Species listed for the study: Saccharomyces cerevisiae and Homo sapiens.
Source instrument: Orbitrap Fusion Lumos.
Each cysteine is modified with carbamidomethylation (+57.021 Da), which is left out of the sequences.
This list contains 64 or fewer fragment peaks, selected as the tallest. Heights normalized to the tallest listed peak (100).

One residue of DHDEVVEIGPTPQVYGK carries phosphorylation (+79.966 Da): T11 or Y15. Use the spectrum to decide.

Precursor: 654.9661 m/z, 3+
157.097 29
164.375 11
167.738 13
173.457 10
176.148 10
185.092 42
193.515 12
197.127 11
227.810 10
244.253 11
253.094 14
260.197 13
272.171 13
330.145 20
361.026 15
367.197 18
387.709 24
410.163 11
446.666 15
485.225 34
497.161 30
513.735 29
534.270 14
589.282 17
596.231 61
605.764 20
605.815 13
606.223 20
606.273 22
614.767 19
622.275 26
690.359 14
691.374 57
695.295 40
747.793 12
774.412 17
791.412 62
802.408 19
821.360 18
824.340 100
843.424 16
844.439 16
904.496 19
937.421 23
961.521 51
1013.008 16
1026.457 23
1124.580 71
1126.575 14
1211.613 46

Site assignment: T11 (DHDEVVEIGPT[Phospho]PQVYGK). Supporting ion data: y3 at 367.197 and y6 at 691.374. Fit: T11, not Y15.

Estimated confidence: 99%
Fragment annotation: {"b2": 253.094, "y3": 367.197, "y7-H3PO4++": 387.709, "y8++": 485.225, "b4": 497.161, "y9++": 513.735, "b5": 596.231, "y6": 691.374, "b6": 695.295, "y7-H3PO4": 774.412, "b7": 824.340, "b8": 937.421, "y9": 1026.457}